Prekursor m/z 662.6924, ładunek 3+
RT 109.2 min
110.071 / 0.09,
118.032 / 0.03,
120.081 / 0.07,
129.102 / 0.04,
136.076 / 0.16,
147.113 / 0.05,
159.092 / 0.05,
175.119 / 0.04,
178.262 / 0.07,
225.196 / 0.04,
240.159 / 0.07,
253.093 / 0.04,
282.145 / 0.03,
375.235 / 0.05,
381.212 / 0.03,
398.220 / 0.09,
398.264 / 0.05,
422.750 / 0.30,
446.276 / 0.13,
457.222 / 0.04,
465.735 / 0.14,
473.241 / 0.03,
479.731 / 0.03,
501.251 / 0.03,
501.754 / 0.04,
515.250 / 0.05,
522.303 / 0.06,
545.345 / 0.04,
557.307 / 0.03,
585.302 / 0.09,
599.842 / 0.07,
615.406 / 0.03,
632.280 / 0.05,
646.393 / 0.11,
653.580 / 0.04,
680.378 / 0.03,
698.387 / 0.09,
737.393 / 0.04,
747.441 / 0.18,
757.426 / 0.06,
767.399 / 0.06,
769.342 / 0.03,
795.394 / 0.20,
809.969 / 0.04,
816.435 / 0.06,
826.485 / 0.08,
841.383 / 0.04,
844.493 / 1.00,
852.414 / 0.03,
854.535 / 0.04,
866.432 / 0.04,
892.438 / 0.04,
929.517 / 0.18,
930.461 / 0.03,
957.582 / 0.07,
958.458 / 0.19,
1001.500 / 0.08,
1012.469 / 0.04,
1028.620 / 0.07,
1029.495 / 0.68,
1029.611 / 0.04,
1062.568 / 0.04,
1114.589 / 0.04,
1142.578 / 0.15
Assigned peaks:
y1 +K 147.113
y3 +WL 446.276
y4 +V 545.345
y5 +T 646.393
y6 +T 747.441
y7 +P 844.493
y7++ 422.750
y8 +L 957.582
y9 +A 1028.620
b3 +FLH 398.220
b6 +PNW 795.394
b7 +Y 958.458
b7++ 479.731
b8 +A 1029.495
b8++ 515.250
b9 +L 1142.578
y1-H2O 129.102
y7-H2O 826.485
y11-H2O++ 680.378
y12-H2O++ 737.393
b8-NH3 1012.469
a6 767.399
a7 930.461
a8 1001.500
a9 1114.589
int PTTVW 585.302
int PNWYA 632.280
int PTTVWL 698.387
imm(H) 110.071
imm(F) 120.081
imm(Y) 136.076
imm(W) 159.092
Peptide candidates:
  FLHPNWYALPTTVWLK (near certain, 99%)
Modifications: none
Precursor mass error: -0.5 ppm
Protein match: Chromatin structure-remodeling complex protein RSC58 (RSC58, Q07979)
Species: Saccharomyces cerevisiae
Precursor neutral mass: 1985.055 Da

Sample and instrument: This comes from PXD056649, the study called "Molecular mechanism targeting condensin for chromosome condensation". The biological material was derived from Saccharomyces cerevisiae. Proteolytic enzyme: trypsin. Recorded on Orbitrap Fusion Lumos.